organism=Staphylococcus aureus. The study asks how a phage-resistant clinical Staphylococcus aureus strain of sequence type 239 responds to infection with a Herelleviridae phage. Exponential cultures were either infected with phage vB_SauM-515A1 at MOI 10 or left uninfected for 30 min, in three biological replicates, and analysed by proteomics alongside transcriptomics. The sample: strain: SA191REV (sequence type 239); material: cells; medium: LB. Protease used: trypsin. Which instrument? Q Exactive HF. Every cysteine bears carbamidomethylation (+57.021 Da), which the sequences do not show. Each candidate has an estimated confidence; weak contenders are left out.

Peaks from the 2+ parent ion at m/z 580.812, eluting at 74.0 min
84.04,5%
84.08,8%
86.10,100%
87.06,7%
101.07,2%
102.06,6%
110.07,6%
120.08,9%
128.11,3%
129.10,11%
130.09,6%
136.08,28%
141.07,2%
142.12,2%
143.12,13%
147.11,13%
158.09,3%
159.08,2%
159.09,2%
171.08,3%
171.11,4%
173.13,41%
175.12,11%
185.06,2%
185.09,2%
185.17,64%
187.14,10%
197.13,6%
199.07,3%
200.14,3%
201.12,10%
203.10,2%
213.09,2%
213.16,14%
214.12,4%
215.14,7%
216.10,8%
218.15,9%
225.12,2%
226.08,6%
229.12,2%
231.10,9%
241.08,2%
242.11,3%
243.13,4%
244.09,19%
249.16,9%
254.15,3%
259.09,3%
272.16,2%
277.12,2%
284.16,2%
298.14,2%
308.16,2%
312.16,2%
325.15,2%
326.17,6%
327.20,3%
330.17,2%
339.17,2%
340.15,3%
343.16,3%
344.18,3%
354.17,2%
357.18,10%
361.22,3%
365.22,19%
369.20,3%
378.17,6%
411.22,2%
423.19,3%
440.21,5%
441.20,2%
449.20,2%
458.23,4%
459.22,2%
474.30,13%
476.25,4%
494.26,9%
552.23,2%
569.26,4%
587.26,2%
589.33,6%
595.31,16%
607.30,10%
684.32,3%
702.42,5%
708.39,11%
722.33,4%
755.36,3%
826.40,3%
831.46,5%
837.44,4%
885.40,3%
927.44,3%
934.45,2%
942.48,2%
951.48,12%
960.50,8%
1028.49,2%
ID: SIEELDLSVR (0.99)
Share of listed intensity explained: 31%
Bonds covered: 7 of 9
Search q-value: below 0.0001
Protein's organism: Staphylococcus aureus
Stretches of unproven order: S1-I2, S8-V9
Annotated peaks: [(84.04, "Imm-E-H2O"), (86.10, "Imm-L/I"), (102.06, "Imm-E"), (158.09, "y1-NH3"), (173.13, "a2"), (175.12, "y1"), (201.12, "b2"), (312.16, "b3-H2O"), (330.17, "b3"), (361.22, "y3"), (441.20, "b4-H2O"), (474.30, "y4"), (589.33, "y5"), (702.42, "y6"), (831.46, "y7"), (942.48, "y8-H2O"), (960.50, "y8")]
Probably mixed in: GITITSAATTAAWEGHR, charge 3, m/z 581.63; its peaks: b2 171.11, b3 272.16, y3 369.20, y5 684.32, y6 755.36, y7 826.40, y8 927.44, y9 1028.49